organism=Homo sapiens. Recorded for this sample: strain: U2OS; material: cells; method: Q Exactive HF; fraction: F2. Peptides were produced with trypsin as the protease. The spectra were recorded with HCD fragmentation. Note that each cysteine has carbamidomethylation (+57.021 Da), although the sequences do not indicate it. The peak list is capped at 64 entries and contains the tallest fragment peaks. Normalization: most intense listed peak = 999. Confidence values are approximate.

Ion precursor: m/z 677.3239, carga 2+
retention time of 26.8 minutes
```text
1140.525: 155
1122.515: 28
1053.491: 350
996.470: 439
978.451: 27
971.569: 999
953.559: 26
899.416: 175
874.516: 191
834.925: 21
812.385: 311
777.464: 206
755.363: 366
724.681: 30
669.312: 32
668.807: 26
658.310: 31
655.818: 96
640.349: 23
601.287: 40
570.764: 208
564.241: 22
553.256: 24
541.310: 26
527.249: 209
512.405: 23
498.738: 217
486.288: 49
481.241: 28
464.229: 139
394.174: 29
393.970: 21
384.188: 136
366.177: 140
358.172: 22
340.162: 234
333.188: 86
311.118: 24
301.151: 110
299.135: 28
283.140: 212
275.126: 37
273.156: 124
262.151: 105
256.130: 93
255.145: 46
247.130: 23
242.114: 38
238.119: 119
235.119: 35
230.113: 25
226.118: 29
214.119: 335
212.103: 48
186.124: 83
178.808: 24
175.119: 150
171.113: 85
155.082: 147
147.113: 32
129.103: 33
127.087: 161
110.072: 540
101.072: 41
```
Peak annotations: {"110.072": "imm. H", "127.087": "int. GP-CO", "155.082": "int. GP", "175.119": "y1", "186.124": "a2", "212.103": "int. GPG", "214.119": "b2", "242.114": "int. SGP", "262.151": "y2", "273.156": "a3", "283.140": "b3-H2O", "299.135": "int. GPSG", "301.151": "b3", "333.188": "y3", "340.162": "b4-H2O", "358.172": "b4", "464.229": "y4", "498.738": "y10++", "527.249": "y11++", "570.764": "y12++", "601.287": "y5", "658.310": "y6", "668.807": "parent-NH3++", "669.312": "parent-NH3++ M+1", "755.363": "y7", "812.385": "y8", "899.416": "y9", "978.451": "y10-H2O", "996.470": "y10", "1053.491": "y11", "1122.515": "y12-H2O", "1140.525": "y12"}
Top hit: (carb)-GLSGPSGPGHMASR, very high, 99%
Mods: carbamylation on the N-terminus; Molecular formula: C54H88N20O19S; Calculated mass: 1352.6255 Da; Error: +5.7 ppm; Intensity explained: 65%; Protein: Scaffold attachment factor B2 (SAFB2, Q14151); Location: 884-897; Residues whose order the peaks leave open: G1-L2